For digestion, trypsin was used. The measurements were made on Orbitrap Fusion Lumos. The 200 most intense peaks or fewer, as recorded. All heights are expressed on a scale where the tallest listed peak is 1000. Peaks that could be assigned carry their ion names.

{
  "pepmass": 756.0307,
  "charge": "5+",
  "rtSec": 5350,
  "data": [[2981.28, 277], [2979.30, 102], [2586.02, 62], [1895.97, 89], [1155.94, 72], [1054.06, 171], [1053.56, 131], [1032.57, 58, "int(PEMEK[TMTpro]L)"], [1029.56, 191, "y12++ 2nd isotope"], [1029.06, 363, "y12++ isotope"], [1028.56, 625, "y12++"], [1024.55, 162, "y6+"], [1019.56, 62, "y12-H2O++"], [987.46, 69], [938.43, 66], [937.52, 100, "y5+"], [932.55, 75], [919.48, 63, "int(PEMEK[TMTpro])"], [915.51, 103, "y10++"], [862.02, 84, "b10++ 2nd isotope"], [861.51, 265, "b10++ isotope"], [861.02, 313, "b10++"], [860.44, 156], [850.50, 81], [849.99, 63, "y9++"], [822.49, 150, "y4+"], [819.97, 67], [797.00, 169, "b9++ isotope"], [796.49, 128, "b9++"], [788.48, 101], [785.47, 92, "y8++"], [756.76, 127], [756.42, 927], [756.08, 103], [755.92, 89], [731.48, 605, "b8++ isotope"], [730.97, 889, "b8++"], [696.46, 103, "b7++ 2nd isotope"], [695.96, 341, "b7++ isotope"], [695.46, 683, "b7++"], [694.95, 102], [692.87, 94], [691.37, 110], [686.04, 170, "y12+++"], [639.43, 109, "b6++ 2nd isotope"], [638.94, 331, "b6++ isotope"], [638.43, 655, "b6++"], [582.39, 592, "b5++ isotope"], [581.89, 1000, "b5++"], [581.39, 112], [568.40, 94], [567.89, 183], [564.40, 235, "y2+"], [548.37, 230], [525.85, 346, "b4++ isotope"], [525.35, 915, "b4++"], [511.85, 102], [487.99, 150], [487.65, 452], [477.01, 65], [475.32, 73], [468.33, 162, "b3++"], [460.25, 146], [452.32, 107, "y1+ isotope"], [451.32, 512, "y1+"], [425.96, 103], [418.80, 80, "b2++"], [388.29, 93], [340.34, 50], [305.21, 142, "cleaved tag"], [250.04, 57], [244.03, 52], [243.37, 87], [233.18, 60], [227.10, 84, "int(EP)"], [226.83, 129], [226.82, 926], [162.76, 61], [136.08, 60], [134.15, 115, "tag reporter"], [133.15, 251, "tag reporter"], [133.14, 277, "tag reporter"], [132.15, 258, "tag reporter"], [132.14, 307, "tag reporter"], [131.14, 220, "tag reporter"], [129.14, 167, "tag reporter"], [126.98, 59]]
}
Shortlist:
1) [TMTpro]-K[TMTpro]VVNIINAMEPEMEK[TMTpro]LSDEELK[TMTpro]: secure
Mods: a TMTpro tag on the N-terminus, a TMTpro tag on K1, a TMTpro tag on K15 and a TMTpro tag on K22; Monoisotopic mass: 3775.1258 Da; Mass error: -2.3 ppm; Share of listed intensity explained: 66%; Bond coverage: 17 of 21; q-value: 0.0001; Order not shown by the fragments: K1-V2, P11-E12, K15-L16